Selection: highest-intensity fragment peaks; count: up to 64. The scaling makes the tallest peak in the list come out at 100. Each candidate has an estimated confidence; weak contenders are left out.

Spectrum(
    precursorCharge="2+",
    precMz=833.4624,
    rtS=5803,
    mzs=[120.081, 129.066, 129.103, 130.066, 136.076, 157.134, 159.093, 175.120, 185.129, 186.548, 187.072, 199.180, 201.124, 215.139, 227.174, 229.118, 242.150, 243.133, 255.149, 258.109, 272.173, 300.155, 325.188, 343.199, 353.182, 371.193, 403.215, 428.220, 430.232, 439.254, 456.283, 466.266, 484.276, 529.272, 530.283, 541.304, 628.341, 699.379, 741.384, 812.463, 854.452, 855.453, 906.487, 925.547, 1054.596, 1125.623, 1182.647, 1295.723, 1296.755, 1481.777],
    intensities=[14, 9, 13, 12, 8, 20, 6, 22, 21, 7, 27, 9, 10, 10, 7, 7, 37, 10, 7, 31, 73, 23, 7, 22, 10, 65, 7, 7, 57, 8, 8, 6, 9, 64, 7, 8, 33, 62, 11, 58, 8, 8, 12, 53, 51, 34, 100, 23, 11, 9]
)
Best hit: LAGELGAELLAVGAEPR (secure, 99%)
Chemical formula: C73H124N20O24
Mass error: +0.3 ppm
Matched intensity: 83%
Backbone bonds with an ion: 13 of 16
Protein match: Sulfate adenylyltransferase (Pden_2207, A1B455)
Protein positions: 200-216
Species: Paracoccus denitrificans
Neutral mass: 1664.910 Da
Order not fixed by the main ion series: L1-A2, G13-E15
Fragment annotation:
y1 +R 175.120
y2 +P 272.173
y5 +GAE 529.272
y6 +V 628.341
y7 +A 699.379
y8 +L 812.463
y9 +L 925.547
y10 +E 1054.596
y11 +A 1125.623
y12 +G 1182.647
y13 +L 1295.723
y15 +GE 1481.777
b2 +LA 185.129
b3 +G 242.150
b4 +E 371.193
b5 +L 484.276
b6 +G 541.304
b8 +AE 741.384
b9 +L 854.452
y2-NH3 255.149
b4-H2O 353.182
b5-H2O 466.266
a2 157.134
a4 343.199
a5 456.283
int(AG) 129.066
int(GE) 187.072
int(LL-CO) 199.180
int(EL-CO) 215.139
int(LL) 227.174
int(EL) 243.133
int(AGE) 258.109
int(GEL) 300.155
b9 M+1 855.453

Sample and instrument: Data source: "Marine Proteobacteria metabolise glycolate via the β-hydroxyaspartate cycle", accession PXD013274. Taxonomy: Paracoccus denitrificans PD1222. Sample details: strain: PD1222; material: cells; time: mid-exponential phase; extract: SDS lysate, tryptic peptides (SP3). The protease here was trypsin. Acquisition instrument: Q Exactive.